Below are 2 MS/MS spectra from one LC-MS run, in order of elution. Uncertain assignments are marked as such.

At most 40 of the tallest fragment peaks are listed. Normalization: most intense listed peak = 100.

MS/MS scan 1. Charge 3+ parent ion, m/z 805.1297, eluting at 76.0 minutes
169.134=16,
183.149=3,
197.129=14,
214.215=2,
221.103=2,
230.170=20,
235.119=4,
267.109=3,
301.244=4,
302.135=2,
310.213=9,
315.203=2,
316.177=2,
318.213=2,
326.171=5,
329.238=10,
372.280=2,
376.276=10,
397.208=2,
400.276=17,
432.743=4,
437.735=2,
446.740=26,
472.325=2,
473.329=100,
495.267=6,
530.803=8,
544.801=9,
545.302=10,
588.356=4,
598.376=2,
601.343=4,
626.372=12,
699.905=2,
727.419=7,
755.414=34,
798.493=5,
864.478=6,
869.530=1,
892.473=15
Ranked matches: {"(tmt)-VAPEEHPVLLTEAPLN(deam)PK(tmt)": 0.99}
Mods: a TMT 6/10/11-plex tag on the N-terminus, deamidation on N16 and a TMT 6/10/11-plex tag on K18
Fragment annotation:
169.134=16 int PV-28,
183.149=3 n/a,
197.129=14 int PV,
214.215=2 n/a,
221.103=2 n/a,
230.170=20 cleaved tag,
235.119=4 int HP,
267.109=3 int EH,
301.244=4 a1,
302.135=2 int TEA,
310.213=9 int PVL,
315.203=2 n/a,
316.177=2 n/a,
318.213=2 n/a,
326.171=5 int PLN(deam),
329.238=10 b1,
372.280=2 a2,
376.276=10 y1,
397.208=2 int APLN(deam),
400.276=17 b2,
432.743=4 n/a,
437.735=2 b6-18^2,
446.740=26 b6^2,
472.325=2 n/a,
473.329=100 y2,
495.267=6 b7^2,
530.803=8 n/a,
544.801=9 b8^2,
545.302=10 b8^2 iso1,
588.356=4 y3,
598.376=2 a4,
601.343=4 b9^2,
626.372=12 b4,
699.905=2 n/a,
727.419=7 a5,
755.414=34 b5,
798.493=5 y5,
864.478=6 a6,
869.530=1 y6,
892.473=15 b6

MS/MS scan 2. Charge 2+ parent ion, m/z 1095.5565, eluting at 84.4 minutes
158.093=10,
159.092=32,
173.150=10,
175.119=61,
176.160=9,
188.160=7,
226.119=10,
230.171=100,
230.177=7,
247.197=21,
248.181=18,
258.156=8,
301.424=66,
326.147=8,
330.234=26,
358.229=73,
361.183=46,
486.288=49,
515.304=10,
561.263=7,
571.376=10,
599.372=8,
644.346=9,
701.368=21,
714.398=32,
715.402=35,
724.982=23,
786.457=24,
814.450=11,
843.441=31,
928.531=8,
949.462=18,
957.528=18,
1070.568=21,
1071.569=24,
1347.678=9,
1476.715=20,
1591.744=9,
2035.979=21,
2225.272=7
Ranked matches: {"(tmt)-QQLDELNWSTALAEGER with an M+1 precursor": 0.65, "(tmt)-QQLDELN(deam)WSTALAEGER": 0.10}
Either deamidation, or the instrument picked a heavier isotope.
Fragment annotation, taking the likeliest candidate:
158.093=10 y1-17,
159.092=32 imm. W,
173.150=10 n/a,
175.119=61 y1,
176.160=9 n/a,
188.160=7 n/a,
226.119=10 n/a,
230.171=100 cleaved tag,
230.177=7 n/a,
247.197=21 n/a,
248.181=18 n/a,
258.156=8 n/a,
301.424=66 n/a,
326.147=8 n/a,
330.234=26 a1,
358.229=73 b1,
361.183=46 y3,
486.288=49 b2,
515.304=10 n/a,
561.263=7 y5,
571.376=10 a3,
599.372=8 b3,
644.346=9 n/a,
701.368=21 n/a,
714.398=32 b4,
715.402=35 b4 iso1,
724.982=23 n/a,
786.457=24 n/a,
814.450=11 n/a,
843.441=31 b5,
928.531=8 n/a,
949.462=18 n/a,
957.528=18 n/a,
1070.568=21 b7,
1071.569=24 b7 iso1,
1347.678=9 n/a,
1476.715=20 n/a,
1591.744=9 n/a,
2035.979=21 n/a,
2225.272=7 n/a

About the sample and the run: The specimen is from Mus musculus. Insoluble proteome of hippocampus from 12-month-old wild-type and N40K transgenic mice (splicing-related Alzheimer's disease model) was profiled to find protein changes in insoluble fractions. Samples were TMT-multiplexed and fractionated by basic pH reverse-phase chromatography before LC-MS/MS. Sample conditions: run type: fraction series; material: hippocampus; time: 12 months of age; extract: RIPA-insoluble fraction (8 M urea, 2% SDS); tmt mix: wild type and N40K transgenic; fraction: 35. The proteins had been digested by trypsin. Spectra were recorded on Q Exactive HF using HCD fragmentation.